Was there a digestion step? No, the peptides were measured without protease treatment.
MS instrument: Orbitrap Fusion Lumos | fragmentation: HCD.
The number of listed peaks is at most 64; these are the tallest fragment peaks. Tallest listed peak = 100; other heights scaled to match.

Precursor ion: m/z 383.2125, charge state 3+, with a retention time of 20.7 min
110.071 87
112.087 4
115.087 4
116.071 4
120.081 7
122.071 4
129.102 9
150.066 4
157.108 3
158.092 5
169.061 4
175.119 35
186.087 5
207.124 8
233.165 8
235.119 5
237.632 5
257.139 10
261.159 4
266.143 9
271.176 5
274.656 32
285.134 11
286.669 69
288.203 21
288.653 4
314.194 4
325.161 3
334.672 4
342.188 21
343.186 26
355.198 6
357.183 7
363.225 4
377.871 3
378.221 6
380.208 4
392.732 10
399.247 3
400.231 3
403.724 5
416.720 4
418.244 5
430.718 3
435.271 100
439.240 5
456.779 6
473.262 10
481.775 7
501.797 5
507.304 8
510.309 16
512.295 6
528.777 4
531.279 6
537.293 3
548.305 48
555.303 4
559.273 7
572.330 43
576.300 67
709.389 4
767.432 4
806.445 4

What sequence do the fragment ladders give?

At charge 3+, a precursor m/z of 383.2125 gives a neutral mass of 1146.616 Da.

y series | from C-terminus | start H2O + H+ (19.018):
y1 175.119: +156.101 = R
y2 288.203: +113.084 = L/I
y3 435.271: +147.068 = F
y4 572.330: +137.059 = H
y5 709.389: +137.059 = H
y6 806.445: +97.056 = P
Remaining mass between the last y ion and MH+: 341.18 = a gap, left open

b-ion series, N-terminus onward, starting at 1.007 (a proton):
b2 186.087: +185.080 = a gap that could be A + N, or G + Q
b3 342.188: +156.101 = R
b4 439.240: +97.052 = P
b5 576.300: +137.060 = H

Putting the steps together: [gap 185.080]RPHHFLR. This is not a full sequence. Read L as L or I.

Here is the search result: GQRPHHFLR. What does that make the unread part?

185.080: GQ, 185.080 by calculation
The whole peptide comes to 1146.616 Da, against 1146.616 measured.

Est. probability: 99%
Fragment assignments: y1 = 175.119 | y2 = 288.203 | y3 = 435.271 | y4 = 572.330 | y4 2+ = 286.669 | y5 = 709.389 | y5 2+ = 355.198 | y6 = 806.445 | y6 2+ = 403.724 | y7 2+ = 481.775 | b2 = 186.087 | b3 = 342.188 | b4 = 439.240 | b5 = 576.300 | b5 2+ = 288.653 | b6 2+ = 357.183 | b7 2+ = 430.718 | y1-H2O = 157.108 | y2-NH3 = 271.176 | y3-NH3 = 418.244 | y4-NH3 = 555.303 | y7-NH3 2+ = 473.262 | y8-NH3 2+ = 537.293 | b2-NH3 = 169.061 | b3-NH3 = 325.161 | b5-NH3 = 559.273 | a2 = 158.092 | a3 = 314.194 | a5 = 548.305 | internal-PH-CO = 207.124 | internal-FL-CO = 233.165 | internal-PH = 235.119 | internal-HF-CO = 257.139 | internal-FL = 261.159 | internal-HF = 285.134 | Imm-H = 110.071 | Imm-R-NH3 = 112.087 | Imm-F = 120.081